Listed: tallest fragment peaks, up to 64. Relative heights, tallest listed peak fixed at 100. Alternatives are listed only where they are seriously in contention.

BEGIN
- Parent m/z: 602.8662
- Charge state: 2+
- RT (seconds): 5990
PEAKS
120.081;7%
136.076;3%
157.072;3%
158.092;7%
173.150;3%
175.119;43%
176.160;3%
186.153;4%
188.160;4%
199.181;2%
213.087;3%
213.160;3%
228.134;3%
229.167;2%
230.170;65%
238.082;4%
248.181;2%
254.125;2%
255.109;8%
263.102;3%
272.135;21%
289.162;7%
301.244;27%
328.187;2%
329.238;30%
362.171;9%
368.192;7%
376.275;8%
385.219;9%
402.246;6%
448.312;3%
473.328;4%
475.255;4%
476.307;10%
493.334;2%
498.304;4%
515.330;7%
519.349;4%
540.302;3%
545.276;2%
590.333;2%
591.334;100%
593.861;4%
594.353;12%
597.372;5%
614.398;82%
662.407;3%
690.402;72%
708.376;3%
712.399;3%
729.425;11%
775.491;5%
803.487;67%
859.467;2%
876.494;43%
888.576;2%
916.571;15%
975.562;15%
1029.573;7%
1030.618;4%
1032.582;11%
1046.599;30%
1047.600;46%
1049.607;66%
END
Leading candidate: (+229.16)-VFDVLLNR (0.99)
Chemical formula: C53[13C]4H94N13[15N]O14
Monoisotopic mass: 1203.7178 Da
Precursor mass error: -0.0 ppm
Bond coverage: 7 of 7
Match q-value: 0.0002
Order not shown by the fragments: none
Interpreted peaks: {"120.08": "imm F", "158.09": "y1-NH3", "175.12": "y1", "213.16": "VL internal", "228.13": "LN internal", "230.17": "whole tag", "263.10": "FD internal", "272.14": "y2-NH3", "289.16": "y2", "301.24": "a1", "328.19": "DVL internal", "329.24": "b1", "362.17": "FDV internal", "385.22": "y3-NH3", "402.25": "y3", "448.31": "a2", "475.26": "FDVL internal", "476.31": "b2", "498.30": "y4-NH3", "515.33": "y4", "591.33": "b3", "593.86": "precursor-H2O^2", "594.35": "precursor-NH3^2", "597.37": "y5-NH3", "614.40": "y5", "662.41": "a4", "690.40": "b4", "712.40": "y6-NH3", "729.43": "y6", "775.49": "a5", "803.49": "b5", "859.47": "y7-NH3", "876.49": "y7", "888.58": "a6", "916.57": "b6", "1030.62": "b7"}

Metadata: The sample originates from Drosophila melanogaster. The study asks how the skeletal muscle proteome of Drosophila changes with age, as part of work on the ubiquitin-conjugating enzyme UBE2D/eff in proteostasis. Thoraces from young (1-week) and old (8-week) male w1118 flies (5 biological replicates each) were TMT-labelled, pooled and fractionated, so every run holds all samples. Sample details: run type: fraction series; strain: w1118; material: thorax (skeletal muscle), male; mixed conditions: age 1 week and 8 weeks; fraction: 12. Peptides were produced with trypsin as the protease. Fragmentation: HCD; instrument: Orbitrap Fusion.